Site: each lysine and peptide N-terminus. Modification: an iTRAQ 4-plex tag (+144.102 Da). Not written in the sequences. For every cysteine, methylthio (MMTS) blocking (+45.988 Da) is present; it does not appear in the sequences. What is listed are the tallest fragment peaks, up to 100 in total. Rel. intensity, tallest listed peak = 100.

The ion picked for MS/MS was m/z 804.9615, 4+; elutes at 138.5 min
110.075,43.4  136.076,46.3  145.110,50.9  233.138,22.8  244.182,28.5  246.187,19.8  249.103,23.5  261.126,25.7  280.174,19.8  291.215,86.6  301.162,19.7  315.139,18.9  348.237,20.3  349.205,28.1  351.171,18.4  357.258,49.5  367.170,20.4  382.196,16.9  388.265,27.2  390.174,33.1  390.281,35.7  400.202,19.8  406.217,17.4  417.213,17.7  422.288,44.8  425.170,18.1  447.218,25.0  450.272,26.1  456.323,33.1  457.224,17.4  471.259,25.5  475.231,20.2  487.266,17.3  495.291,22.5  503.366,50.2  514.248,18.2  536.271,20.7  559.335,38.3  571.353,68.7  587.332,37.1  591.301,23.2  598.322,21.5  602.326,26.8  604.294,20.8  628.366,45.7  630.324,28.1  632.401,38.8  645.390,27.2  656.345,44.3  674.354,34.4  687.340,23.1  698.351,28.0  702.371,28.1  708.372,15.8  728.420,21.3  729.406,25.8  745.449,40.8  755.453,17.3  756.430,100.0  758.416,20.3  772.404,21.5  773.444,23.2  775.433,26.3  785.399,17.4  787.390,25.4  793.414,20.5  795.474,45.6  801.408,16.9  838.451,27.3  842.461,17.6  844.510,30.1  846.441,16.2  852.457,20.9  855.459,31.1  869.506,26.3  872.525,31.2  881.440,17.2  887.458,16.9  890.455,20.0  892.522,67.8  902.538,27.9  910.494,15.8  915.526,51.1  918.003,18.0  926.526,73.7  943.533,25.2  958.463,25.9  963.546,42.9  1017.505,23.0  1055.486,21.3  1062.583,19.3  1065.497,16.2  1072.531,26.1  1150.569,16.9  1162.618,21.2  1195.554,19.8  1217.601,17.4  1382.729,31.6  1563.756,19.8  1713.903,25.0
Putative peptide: VLVDGQLGIEVDPRPVHSVVAPYELVK 0.99
Calculated monoisotopic mass: 3215.8162 Da; Mass error: +0.2 ppm; Explained intensity: 31%; Bonds covered: 16 of 26; Protein match: UDP-N-acetylglucosamine 1-carboxyvinyltransferase (murA, B5EQE5); Stretches of unproven order: I9-D12, P13-V20
Assignments:
136.076,imm(Y)
244.182,b1
291.215,y1
357.258,b2
390.281,y2
456.323,b3
457.224,IEVD internal
503.366,y3
571.353,b4
628.366,b5
632.401,y4
756.430,b6
795.474,y5
869.506,b7
892.522,y6
926.526,b8
963.546,y7
1382.729,b12

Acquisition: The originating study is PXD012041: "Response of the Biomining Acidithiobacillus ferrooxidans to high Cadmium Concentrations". Sample: Acidithiobacillus ferrooxidans ATCC 53993. Experimental condition: strain: ATCC 53993; material: cells; itraq mix: control (114), adapted to 100 mM CdSO4 (115), 60 min shock in 75 mM CdSO4 (116). Digestion of the proteins employed trypsin. Source instrument: TripleTOF 5600.